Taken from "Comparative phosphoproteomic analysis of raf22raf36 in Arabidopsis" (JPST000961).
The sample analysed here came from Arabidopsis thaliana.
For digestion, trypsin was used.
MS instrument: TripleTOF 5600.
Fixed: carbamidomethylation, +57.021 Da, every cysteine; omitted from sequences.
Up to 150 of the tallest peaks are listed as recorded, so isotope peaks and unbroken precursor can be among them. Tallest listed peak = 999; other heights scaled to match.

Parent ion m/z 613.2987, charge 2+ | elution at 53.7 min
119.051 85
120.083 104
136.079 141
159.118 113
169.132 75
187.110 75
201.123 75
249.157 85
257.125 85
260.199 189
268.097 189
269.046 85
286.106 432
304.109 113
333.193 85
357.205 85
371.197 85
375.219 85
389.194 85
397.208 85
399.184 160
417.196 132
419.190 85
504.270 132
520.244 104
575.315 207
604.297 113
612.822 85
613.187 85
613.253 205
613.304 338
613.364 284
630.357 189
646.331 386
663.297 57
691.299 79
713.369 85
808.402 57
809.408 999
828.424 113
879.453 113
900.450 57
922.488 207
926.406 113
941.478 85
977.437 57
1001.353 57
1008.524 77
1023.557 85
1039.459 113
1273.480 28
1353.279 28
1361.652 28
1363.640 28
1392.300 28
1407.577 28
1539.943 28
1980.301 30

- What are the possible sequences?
  DSTLYAAEDLK
Estimated confidence: 99%

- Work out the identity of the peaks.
  260.199 (y2+); 375.219 (y3+); 504.270 (y4+); 575.315 (y5+); 646.331 (y6+); 809.408 (y7+); 922.488 (y8+); 304.109 (b3+); 417.196 (b4+); 286.106 (b3-H2O+); 399.184 (b4-H2O+); 604.297 (p-H2O++); 613.304 (p++)